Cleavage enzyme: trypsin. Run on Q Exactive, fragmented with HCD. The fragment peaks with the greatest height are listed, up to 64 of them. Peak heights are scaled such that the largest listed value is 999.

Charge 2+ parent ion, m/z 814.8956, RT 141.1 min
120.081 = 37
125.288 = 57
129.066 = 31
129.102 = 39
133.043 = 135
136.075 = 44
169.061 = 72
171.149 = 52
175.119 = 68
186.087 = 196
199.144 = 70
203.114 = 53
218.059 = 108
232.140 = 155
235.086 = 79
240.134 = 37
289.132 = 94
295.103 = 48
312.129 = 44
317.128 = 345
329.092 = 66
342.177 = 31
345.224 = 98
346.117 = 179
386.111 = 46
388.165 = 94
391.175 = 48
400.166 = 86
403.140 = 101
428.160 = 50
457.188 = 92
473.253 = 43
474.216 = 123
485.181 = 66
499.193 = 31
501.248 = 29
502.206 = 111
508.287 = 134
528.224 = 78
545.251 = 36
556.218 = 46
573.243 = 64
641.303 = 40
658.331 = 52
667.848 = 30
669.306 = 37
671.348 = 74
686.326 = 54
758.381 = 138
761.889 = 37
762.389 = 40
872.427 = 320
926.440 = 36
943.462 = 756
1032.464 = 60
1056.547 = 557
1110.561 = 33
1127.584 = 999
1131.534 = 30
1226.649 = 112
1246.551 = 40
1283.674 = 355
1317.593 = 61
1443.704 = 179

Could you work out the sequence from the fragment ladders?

The 2+ precursor ion, m/z 814.8956, has neutral mass 1627.777 Da.

y ladder, read from the C-terminal end, beginning with water plus a proton (19.018):
y1 175.119: +156.101 = R
y2 232.140: +57.021 = G
y3 345.224: +113.084 = L/I
y4 508.287: +163.063 = Y
y5 671.348: +163.061 = Y
y6 758.381: +87.033 = S
y7 872.427: +114.046 = N
y8 943.462: +71.035 = A
y9 1056.547: +113.085 = L/I
y10 1127.584: +71.037 = A
y11 1226.649: +99.065 = V
y12 1283.674: +57.025 = G
y13 1443.704: +160.030 = C(+57.02)
Delta mass, final y ion to intact peptide (MH+): 185.08 = possibly A + N, or G + Q (order not shown)

The b series goes from the N-terminus, and its starting value is a proton (1.007):
b2 186.087: +185.080 = possibly A + N, or G + Q (order not shown)
b3 346.117: +160.030 = C(+57.02)
b4 403.140: +57.023 = G
b5 502.206: +99.066 = V
b6 573.243: +71.037 = A
b7 686.326: +113.083 = L/I

That gives [185.080 Da]C(cam)GVALANSYYLGR; these steps do not settle the rest. L stands for leucine or isoleucine, which have the same mass.

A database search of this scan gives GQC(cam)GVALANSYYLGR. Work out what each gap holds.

Gap 185.080 -> GQ (185.080)
The whole peptide comes to 1627.778 Da, against 1627.777 measured.

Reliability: secure, 99%
Annotated peaks: 133.043 is imm C(cam), 136.075 is imm Y, 169.061 is b2-NH3, 175.119 is y1, 186.087 is b2, 218.059 is int. C(cam)G, 232.140 is y2, 317.128 is int. C(cam)GV, 329.092 is b3-NH3, 345.224 is y3, 346.117 is b3, 386.111 is b4-NH3, 388.165 is int. C(cam)GVA, 403.140 is b4, 474.216 is a5, 485.181 is b5-NH3, 502.206 is b5, 508.287 is y4, 545.251 is a6, 556.218 is b6-NH3, 573.243 is b6, 658.331 is a7, 669.306 is b7-NH3, 671.348 is y5, 686.326 is b7, 758.381 is y6, 872.427 is y7, 926.440 is y8-NH3, 943.462 is y8, 1056.547 is y9, 1110.561 is y10-NH3, 1127.584 is y10, 1226.649 is y11, 1283.674 is y12, 1443.704 is y13